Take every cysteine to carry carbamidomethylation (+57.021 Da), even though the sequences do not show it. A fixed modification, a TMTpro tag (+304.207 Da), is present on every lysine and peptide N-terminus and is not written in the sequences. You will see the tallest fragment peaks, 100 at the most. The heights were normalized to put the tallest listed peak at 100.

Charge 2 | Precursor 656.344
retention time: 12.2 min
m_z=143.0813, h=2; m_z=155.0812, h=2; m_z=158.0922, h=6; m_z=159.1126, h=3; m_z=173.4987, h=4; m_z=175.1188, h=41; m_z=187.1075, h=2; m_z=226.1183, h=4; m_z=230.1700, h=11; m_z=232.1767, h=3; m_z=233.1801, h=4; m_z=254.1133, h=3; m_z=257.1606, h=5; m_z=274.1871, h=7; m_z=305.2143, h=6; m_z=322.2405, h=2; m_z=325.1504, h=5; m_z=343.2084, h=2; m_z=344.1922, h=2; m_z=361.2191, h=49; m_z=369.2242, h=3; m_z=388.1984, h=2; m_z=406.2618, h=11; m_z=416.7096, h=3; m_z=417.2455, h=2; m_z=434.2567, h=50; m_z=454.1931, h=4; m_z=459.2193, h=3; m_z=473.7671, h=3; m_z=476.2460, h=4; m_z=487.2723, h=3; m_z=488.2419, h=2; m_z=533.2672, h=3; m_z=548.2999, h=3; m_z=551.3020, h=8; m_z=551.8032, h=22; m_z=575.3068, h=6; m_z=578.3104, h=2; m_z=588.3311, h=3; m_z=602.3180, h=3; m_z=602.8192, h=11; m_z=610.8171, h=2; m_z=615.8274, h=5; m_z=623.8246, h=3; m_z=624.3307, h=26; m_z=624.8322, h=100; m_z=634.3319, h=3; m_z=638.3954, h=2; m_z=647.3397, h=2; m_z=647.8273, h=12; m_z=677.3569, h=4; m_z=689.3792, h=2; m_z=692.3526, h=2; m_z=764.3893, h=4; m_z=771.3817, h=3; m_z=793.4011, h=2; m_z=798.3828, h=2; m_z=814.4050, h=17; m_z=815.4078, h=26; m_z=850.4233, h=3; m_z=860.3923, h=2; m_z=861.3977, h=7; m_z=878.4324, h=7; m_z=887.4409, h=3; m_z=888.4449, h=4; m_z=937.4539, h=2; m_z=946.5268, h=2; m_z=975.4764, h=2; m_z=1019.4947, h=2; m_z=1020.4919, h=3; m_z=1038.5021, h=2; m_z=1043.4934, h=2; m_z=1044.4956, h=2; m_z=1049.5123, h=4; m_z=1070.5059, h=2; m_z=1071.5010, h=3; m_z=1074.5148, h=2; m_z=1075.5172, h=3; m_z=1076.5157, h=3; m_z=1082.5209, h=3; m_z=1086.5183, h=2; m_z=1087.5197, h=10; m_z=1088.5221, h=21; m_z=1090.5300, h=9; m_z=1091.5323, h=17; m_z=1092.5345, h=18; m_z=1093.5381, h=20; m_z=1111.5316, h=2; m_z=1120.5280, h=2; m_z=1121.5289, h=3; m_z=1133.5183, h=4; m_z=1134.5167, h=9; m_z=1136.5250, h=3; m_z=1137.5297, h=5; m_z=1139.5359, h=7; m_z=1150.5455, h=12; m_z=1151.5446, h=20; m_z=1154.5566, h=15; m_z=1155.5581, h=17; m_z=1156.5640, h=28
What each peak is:
434.2567 → b1
175.1188 → y1
647.8273 → p-NH3++
406.2618 → a1
878.4324 → y9
274.1871 → y2
861.3977 → y9-NH3
158.0922 → y1-NH3
305.2143 → intact tag
257.1606 → y2-NH3
764.3893 → y8
677.3569 → y7
1020.4919 → b8-H2O
548.2999 → b2
850.4233 → b6
937.4539 → b7
692.3526 → b4
647.3397 → p-H2O++
1038.5021 → b8
793.4011 → b5
Top candidate: ENSGTGSTVR
Chance of being right: 99%
Molecular formula: C46[13C]7H91N15[15N]2O21
Matched intensity: 22%
Cleavages seen: 9 of 9

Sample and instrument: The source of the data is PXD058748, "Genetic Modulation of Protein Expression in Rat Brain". Sampled organism(s): Rattus norvegicus. Sample conditions: material: whole brain. Digestion protease: trypsin. Precursors were fragmented using HCD; instrument: Orbitrap Fusion.